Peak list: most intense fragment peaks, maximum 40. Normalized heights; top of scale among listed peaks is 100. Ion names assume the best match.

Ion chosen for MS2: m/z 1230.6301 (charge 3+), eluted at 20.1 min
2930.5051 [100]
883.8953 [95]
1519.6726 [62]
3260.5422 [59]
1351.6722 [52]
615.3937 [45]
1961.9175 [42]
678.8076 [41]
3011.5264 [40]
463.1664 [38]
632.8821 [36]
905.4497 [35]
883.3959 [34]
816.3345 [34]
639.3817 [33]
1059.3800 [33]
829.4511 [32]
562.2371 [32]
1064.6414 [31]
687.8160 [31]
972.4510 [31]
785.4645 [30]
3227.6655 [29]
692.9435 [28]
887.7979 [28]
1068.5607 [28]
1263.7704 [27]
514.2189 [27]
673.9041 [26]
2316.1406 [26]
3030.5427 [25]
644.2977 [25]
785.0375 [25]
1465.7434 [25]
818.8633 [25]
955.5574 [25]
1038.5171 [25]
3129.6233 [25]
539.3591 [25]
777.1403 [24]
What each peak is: 463.1664 is y4 | 562.2371 is y5 | 816.3345 is b7 | 514.2189 is b9^2 | 644.2977 is b11^2 | 687.8160 is b12^2 | 818.8633 is b14^2 | 883.3959 is b15^2 | 1961.9175 is b17 | 2930.5051 is b27 | 1465.7434 is b27^2 | 3227.6655 is b30 | 972.4510 is y9-17 | 1068.5607 is y21-17^2 | 678.8076 is b12-18^2 | 1519.6726 is b13-18 | 3011.5264 is b28-18
Best candidate: NEEEDAKNPLFSYVEPVLVASAKGLQTVVVEEDA, probability 0.90
Modifications: none; Elemental formula: C163H257N39O58; Theoretical neutral mass: 3688.8360 Da; Precursor error: +8.8 ppm; Neutral mass: 3688.868 Da; Stretches of unproven order: N1-K7, N8-P9, L10-F11, Y13-V14, P16-V17, L18-T27, E31-A34

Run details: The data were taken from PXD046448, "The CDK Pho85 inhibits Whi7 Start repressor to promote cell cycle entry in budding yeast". The sample was taken from Saccharomyces cerevisiae. Phosphoproteomics of budding yeast comparing wild-type and pho85 deletion cells expressing GAL1-driven WHI7-HA induced with beta-estradiol. Whi7 was immunoprecipitated and phosphopeptides were enriched to find Pho85-dependent phosphorylation. Recorded for this sample: genotype: pho85 deletion; method: TiO2 phospho enrichment, timsTOF Flex ddaPASEF. The protease here was trypsin.